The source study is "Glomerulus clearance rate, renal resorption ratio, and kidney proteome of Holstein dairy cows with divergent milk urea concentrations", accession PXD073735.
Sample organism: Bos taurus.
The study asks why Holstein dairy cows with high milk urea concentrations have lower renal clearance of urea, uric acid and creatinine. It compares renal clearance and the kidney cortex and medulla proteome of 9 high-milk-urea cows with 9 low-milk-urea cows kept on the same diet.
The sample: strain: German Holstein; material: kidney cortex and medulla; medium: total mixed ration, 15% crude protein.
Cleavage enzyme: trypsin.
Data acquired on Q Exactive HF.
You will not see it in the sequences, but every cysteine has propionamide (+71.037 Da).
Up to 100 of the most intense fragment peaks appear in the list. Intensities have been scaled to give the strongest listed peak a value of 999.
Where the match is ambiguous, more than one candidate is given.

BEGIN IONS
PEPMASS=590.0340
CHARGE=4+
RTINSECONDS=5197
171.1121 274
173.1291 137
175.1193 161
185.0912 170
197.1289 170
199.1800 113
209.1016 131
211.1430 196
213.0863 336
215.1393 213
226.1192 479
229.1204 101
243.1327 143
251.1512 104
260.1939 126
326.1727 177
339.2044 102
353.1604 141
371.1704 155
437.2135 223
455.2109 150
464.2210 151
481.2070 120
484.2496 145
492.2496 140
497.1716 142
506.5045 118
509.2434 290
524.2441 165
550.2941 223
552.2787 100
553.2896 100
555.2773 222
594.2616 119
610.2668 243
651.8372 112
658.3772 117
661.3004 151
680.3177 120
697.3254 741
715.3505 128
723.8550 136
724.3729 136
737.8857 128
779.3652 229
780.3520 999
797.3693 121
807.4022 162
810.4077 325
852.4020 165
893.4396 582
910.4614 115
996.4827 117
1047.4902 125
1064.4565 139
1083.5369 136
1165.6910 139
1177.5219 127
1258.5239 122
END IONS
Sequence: SDFM(+15.99)LPDLELPSWLSTGNYR (90%)
Mods: oxidation on M4 | Calculated monoisotopic mass: 2356.1045 Da | Mass error: +1.0 ppm | Share of listed intensity explained: 19% | Bonds covered: 9 of 19 | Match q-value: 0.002 | Precursor neutral mass: 2356.107 Da | Order not fixed by the main ion series: S1-M4, L5-E9, S15-T16, G17-Y19
Interpreted peaks: y1 (175.1193) | b4 (497.1716) | y4 (509.2434) | y6 (697.3254) | y7 (810.4077) | y8 (996.4827) | b9 (1064.4565) | y9 (1083.5369) | b10 (1177.5219)